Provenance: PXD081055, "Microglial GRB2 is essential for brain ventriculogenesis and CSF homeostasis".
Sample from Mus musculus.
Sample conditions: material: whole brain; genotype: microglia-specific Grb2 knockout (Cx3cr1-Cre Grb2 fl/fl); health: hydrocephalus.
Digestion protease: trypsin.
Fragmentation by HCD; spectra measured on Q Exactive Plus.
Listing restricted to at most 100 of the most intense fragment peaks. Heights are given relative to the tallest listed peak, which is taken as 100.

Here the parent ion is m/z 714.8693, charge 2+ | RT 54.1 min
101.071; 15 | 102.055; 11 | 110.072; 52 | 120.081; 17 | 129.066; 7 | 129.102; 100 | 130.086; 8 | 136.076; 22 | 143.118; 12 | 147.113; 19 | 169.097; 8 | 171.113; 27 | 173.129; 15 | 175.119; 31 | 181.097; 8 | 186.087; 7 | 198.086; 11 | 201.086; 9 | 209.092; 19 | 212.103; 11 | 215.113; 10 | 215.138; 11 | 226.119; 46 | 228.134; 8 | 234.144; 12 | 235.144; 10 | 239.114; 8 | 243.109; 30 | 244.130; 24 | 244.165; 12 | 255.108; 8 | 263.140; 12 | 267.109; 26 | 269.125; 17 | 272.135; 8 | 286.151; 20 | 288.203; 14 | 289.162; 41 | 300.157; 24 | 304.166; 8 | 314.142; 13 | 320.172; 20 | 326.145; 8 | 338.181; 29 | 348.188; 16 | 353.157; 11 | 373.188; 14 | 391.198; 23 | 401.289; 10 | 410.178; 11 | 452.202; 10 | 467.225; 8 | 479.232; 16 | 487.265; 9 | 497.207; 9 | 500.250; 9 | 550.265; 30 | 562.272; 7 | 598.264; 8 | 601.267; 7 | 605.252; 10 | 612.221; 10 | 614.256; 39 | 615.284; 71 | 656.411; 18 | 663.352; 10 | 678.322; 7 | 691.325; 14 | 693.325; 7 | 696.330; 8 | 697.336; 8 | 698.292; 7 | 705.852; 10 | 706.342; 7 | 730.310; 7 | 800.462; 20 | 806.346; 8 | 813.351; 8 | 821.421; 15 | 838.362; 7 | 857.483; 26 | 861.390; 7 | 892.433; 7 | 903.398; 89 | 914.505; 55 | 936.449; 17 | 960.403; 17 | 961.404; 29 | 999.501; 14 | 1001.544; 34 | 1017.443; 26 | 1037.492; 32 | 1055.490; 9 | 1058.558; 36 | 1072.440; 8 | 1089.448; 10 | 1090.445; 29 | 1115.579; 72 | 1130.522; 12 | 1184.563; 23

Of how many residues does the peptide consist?
A total of 18 residues.

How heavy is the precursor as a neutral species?
Result 1427.724 Da; calc: (m/z − 1.00728) × 2.

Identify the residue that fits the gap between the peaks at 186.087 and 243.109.
Gap of 57.022 observed, consistent with residue mass 57.021 for glycine (G).

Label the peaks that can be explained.
175.119 y1
288.203 y2
401.289 y3
656.411 y6
800.462 y8
857.483 y9
914.505 y10
1001.544 y11
1058.558 y12
1115.579 y13
129.066 b2
186.087 b3
243.109 b4
314.142 b5
353.157 b6-H2O
410.178 b7-H2O
497.207 b8-H2O
101.071 a2
215.113 a4
286.151 a5
705.852 parent-H2O^2

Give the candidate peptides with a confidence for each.
AGGGAGGSGGSGPSAILR, fairly confident

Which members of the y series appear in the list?
y1, y2, y3, y6, y8, y9, y10, y11, y12 and y13.

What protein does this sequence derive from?
Voltage-dependent calcium channel gamma-8 subunit (Cacng8, Q8VHW2), residues 244 to 261.